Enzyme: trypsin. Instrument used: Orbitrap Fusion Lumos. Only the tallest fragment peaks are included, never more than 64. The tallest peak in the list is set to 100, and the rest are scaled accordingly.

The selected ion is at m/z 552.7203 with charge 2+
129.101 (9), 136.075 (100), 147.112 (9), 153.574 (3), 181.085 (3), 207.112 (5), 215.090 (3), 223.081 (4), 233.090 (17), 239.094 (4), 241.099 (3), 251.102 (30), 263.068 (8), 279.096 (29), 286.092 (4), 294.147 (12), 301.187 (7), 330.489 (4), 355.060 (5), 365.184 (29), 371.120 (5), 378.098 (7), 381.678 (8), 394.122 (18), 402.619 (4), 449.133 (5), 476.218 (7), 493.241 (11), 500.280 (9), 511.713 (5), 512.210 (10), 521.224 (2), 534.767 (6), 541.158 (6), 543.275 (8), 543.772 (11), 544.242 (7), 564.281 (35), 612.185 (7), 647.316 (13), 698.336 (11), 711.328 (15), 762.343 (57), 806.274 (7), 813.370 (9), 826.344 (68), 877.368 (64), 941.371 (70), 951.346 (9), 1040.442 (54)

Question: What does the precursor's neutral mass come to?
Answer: It comes to 1103.426 Da, via (m/z − 1.00728) × 2.

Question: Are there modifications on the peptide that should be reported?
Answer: The answer is yes: oxidation on M4 and oxidation on M8.

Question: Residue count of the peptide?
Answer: The peptide is 9 residues long.

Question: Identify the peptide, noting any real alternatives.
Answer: YDDM[Oxidation]AQAM[Oxidation]K
Match confidence: near certain, 99%

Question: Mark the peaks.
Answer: y1-H2O = 129.101, Y immonium = 136.075, y1 = 147.112, a2 = 251.102, int(DM[Oxidation]) = 263.068, b2 = 279.096, y2 = 294.147, y3-CH4SO = 301.187, y3 = 365.184, int(DDM[Oxidation]) = 378.098, b3 = 394.122, int(DDM[Oxidation]A) = 449.133, y4-NH3 = 476.218, y4 = 493.241, y5-CH4SO = 500.280, b4 = 541.158, y5 = 564.281, y6-CH4SO = 647.316, y7-CH4SO = 762.343, y7 = 826.344, y8-CH4SO = 877.368, y8 = 941.371

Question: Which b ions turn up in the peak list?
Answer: b2, b3 and b4.

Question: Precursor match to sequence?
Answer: Theoretical m/z = 552.7205, thus error = -0.3 ppm.